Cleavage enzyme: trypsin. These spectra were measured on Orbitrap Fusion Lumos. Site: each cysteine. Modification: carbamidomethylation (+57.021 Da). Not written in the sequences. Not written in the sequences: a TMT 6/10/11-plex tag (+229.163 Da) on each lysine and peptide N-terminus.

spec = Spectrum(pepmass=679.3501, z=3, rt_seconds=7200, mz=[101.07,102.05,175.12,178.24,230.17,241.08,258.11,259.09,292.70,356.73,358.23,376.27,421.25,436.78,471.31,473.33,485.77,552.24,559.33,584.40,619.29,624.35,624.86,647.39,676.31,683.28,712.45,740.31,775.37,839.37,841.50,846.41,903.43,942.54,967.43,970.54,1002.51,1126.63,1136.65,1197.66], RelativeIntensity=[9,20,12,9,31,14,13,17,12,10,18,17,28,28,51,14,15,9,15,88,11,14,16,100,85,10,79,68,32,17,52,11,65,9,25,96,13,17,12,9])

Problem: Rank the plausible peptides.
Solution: QLLQEEVGAVGMETM[Oxidation]R - fairly confident

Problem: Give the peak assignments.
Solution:
m/z 101.07: imm(Q)
m/z 102.05: imm(E)
m/z 175.12: y1
m/z 230.17: tag ion
m/z 241.08: int(EE-H2O)
m/z 258.11: int(QE)
m/z 259.09: int(EE)
m/z 358.23: b1
m/z 471.31: b2
m/z 552.24: y4
m/z 584.40: b3
m/z 619.29: y5-CH4SO
m/z 676.31: y6-CH4SO
m/z 683.28: y5
m/z 712.45: b4
m/z 740.31: y6
m/z 775.37: y7-CH4SO
m/z 839.37: y7
m/z 841.50: b5
m/z 846.41: y8-CH4SO
m/z 903.43: y9-CH4SO
m/z 942.54: a6
m/z 967.43: y9
m/z 970.54: b6
m/z 1002.51: y10-CH4SO
m/z 1126.63: b8
m/z 1197.66: b9

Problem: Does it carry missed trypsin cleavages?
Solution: The peptide contains none.

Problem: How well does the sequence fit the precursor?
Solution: The deviation from the calculated m/z of 679.3500 is +0.2 ppm.

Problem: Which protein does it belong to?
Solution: D-lactate dehydrogenase (cytochrome) (LDHD, A0ABI7W2B1), residues 587 to 602.